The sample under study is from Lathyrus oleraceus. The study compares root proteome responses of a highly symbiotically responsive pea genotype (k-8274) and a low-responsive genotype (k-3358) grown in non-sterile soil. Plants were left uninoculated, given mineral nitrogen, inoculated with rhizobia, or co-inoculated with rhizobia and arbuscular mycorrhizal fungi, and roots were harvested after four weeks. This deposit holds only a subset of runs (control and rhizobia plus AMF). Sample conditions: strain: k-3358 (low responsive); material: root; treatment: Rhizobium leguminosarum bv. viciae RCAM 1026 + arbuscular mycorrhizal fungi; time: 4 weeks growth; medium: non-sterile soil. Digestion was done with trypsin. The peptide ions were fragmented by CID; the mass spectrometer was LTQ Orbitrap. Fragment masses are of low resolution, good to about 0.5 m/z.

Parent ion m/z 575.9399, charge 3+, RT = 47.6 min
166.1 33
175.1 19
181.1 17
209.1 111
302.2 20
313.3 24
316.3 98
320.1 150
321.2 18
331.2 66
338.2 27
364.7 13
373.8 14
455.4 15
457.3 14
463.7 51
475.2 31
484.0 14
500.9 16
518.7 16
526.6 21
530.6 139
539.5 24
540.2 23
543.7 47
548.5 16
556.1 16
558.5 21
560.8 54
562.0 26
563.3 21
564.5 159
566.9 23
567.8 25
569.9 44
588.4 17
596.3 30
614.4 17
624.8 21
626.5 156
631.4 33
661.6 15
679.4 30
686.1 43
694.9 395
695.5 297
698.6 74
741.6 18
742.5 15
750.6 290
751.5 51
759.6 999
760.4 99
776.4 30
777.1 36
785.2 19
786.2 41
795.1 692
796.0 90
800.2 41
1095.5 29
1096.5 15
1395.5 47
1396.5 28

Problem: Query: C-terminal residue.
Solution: It is arginine (R).

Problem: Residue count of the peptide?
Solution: It has 15 residues.

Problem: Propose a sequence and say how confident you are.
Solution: HAEHISAYGEGNERR (99%)

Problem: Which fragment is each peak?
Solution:
m/z 166.1: y2(2+)
m/z 209.1: b2
m/z 313.3: y2-H2O
m/z 316.3: y5(2+)
m/z 320.1: b3-H2O
m/z 331.2: y2
m/z 463.7: y12(3+)
m/z 475.2: b4
m/z 526.6: y9(2+)
m/z 530.6: y14(3+)
m/z 560.8: y10-H2O(2+)
m/z 567.8: b11-H2O(2+)
m/z 624.8: b12-H2O(2+)
m/z 626.5: y11(2+)
m/z 631.4: y5
m/z 694.9: y12(2+)
m/z 698.6: b13(2+)
m/z 750.6: y13-H2O(2+)
m/z 759.6: y13(2+)
m/z 776.4: b14(2+)
m/z 795.1: y14(2+)
m/z 1095.5: b10
m/z 1096.5: b10 M+1
m/z 1395.5: b13
m/z 1396.5: b13 M+1